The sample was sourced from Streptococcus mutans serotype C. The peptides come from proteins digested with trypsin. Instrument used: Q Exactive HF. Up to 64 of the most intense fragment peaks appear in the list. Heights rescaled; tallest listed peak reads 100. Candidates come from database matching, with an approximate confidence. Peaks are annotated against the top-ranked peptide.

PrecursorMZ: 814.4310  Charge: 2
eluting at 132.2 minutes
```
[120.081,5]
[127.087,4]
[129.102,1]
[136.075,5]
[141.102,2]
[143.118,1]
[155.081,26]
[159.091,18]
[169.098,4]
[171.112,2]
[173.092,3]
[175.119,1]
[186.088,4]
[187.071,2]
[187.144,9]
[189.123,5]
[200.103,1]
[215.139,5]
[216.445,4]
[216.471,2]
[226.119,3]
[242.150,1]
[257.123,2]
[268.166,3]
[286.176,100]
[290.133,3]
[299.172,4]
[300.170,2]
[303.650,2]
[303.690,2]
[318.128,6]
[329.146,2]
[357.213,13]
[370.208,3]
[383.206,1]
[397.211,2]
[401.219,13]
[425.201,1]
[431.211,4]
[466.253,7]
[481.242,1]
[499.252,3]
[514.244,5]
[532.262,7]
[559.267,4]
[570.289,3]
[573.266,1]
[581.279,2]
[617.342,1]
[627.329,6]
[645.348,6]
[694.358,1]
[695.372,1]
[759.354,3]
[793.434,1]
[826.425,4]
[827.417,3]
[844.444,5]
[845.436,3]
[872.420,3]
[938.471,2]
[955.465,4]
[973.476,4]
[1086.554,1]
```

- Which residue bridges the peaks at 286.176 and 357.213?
  A difference of 71.037 is observed; it matches alanine (A), residue mass 71.037.

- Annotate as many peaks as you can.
  189.12	y2 +GL
286.18	y3 +P
357.21	y4 +A
215.14	b2 +TI
401.22	b3 +W
532.26	b4 +M
645.35	b5 +L
844.44	b7 +QA
973.48	b8 +E
1086.55	b9 +L
171.11	y2-H2O
268.17	y3-H2O
383.21	b3-H2O
514.24	b4-H2O
627.33	b5-H2O
826.43	b7-H2O
827.42	b7-NH3
955.47	b8-H2O
187.14	a2
127.09	internal PG-CO
141.10	internal AP-CO
155.08	internal PG
169.10	internal AP
186.09	internal GQ
200.10	internal QA
226.12	internal APG
242.15	internal LQ
257.12	internal GQA
290.13	internal WM-CO
299.17	internal LGQ
300.17	internal IW
318.13	internal WM
329.15	internal QAE
370.21	internal LGQA
431.21	internal IWM
559.27	internal WMLQ
159.09	imm. W

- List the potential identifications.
  TIWMLQAELGQAPGL
Certainty: high, 99%
Other contenders: none

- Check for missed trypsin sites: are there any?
  None were missed.

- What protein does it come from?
  DNA protection during starvation protein (dps, Q9KWH3), residues 161 to 175; it is shared, with other genes numbering 1.

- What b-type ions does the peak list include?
  b2, b3, b4, b5, b7, b8 and b9.